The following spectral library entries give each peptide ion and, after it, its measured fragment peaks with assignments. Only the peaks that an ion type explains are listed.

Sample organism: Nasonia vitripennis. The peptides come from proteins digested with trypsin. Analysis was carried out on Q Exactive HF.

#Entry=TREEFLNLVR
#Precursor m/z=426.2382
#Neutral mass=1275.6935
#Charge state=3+
质荷比	相对强度	归属
501.313	100	y4
663.309	95	b5
120.081	94	immonium F
516.240	73	b4
175.119	54	y1
387.271	35	y3
274.187	30	y2
484.288	28	y4-NH3
387.199	20	b3
635.314	19	a5
614.396	16	y5
597.370	12	y5-NH3
776.392	12	b6
228.133	12	int. LN
890.443	11	b7
488.246	11	a4
102.056	9	immonium E
200.140	9	int. LN-CO
185.164	9	int. LV-CO
257.161	8	y2-NH3
645.296	6	b5-H2O
213.160	5	int. LV
370.172	5	b3-NH3
241.129	3	b2-NH3
Match confidence: almost certain, 99%

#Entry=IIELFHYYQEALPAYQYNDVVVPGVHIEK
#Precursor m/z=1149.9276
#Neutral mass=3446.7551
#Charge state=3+
质荷比	相对强度	归属
779.438	100	y7
1520.776	83	b12
1407.690	50	b11
878.507	29	y8
977.575	29	y9
1468.776	21	y13
460.217	21	int. PAYQ
1305.713	20	y12
1336.654	15	b10
526.297	13	y4
1076.644	13	y10
1928.000	13	y17
916.492	13	b7
964.498	12	y17++
1191.671	11	y11
1079.551	10	b8
1207.611	10	b9
332.159	9	int. PAY
668.830	8	b10++
1688.866	8	b14
504.290	8	int. PGVHI
1492.781	8	a12
753.428	8	b6
292.128	7	int. YQ
1579.810	7	y14-NH3
704.348	7	b11++
1596.836	7	y14
761.423	6	y7-H2O
633.333	6	int. PGVHIE
623.280	6	int. PAYQY
1851.939	6	b15
391.207	5	int. PGVH
356.217	4	b3
1759.907	4	y15
737.322	4	int. PAYQYN
682.390	4	y6
329.145	4	int. QEA
1979.988	4	b16
955.983	3	y17-NH3++
393.139	3	int. YND
1503.761	3	b12-NH3
389.238	3	y3
521.197	3	int. QYND
1451.750	2	y13-NH3
1288.692	2	y12-NH3
Match confidence: almost certain, 99%

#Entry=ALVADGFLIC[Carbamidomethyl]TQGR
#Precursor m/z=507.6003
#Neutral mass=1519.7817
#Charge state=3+
质荷比	相对强度	归属
120.081	100	immonium F
621.273	91	y5
157.133	46	a2
734.360	44	y6
461.245	37	y4
185.128	32	b2
175.119	32	y1
847.438	17	y7
133.043	13	immonium C(cam)
674.344	12	b7
284.196	10	b3
311.140	10	y5++
433.205	7	int. DGFL
Match confidence: almost certain, 99%

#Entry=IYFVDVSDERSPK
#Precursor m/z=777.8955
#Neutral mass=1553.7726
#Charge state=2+
质荷比	相对强度	归属
277.154	100	b2
1032.494	94	y9
129.102	87	y1-H2O
249.159	87	a2
136.075	76	immonium Y
639.819	65	y11++
1278.628	56	y11
818.397	51	y7
424.222	49	b3
1131.558	48	y10
917.469	46	y8
616.343	44	y5
147.112	34	y1
120.081	32	immonium F
721.352	30	y12++
219.148	22	int. FV-CO
362.171	19	int. FVD
130.086	16	y1-NH3
566.285	14	y10++
311.137	12	int. YF
244.165	12	y2
638.314	12	b5
283.141	11	int. YF-CO
487.296	10	y4
516.750	9	y9++
247.143	9	int. FV
731.359	9	y6
1113.539	5	y10-H2O
1441.677	4	y12
Match confidence: almost certain, 99%

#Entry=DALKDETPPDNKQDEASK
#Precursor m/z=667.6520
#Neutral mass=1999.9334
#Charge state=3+
质荷比	相对强度	归属
614.791	100	y11++
1131.512	89	y10
773.370	84	b7
460.223	57	y8++
787.357	39	y14++
661.977	37	p-NH3+++
159.077	33	a2
755.359	33	b7-H2O
851.397	33	y15++
677.311	32	y6
147.113	31	y1
672.317	31	b6
187.072	24	b2
1082.496	15	b10
434.224	15	y4
234.145	15	y2
474.219	14	int. KDET
305.182	12	y3
665.317	11	y12++
543.278	11	b5
661.643	11	p-H2O+++
1034.484	11	y9
1228.588	10	y11
346.128	9	int. DET
Match confidence: almost certain, 99%